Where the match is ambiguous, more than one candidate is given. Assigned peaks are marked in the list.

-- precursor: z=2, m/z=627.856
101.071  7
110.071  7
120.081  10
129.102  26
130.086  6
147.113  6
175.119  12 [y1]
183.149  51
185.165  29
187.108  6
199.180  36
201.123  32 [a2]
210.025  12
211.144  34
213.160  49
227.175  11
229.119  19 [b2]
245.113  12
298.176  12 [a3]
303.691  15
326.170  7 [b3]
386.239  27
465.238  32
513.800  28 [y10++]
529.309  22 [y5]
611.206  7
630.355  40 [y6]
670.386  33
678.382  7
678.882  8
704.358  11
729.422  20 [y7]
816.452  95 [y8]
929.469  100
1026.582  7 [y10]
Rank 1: DLPLSVTPTGVR
Conf.: 99%
Theoretical neutral mass: 1253.6980 Da; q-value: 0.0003; Stretches of unproven order: D1-L2, P8-V11

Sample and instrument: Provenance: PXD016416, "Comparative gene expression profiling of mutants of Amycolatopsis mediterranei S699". The sample material stems from Amycolatopsis mediterranei S699. Experimental condition: material: cells. Proteins were digested with trypsin. MS used: Q Exactive.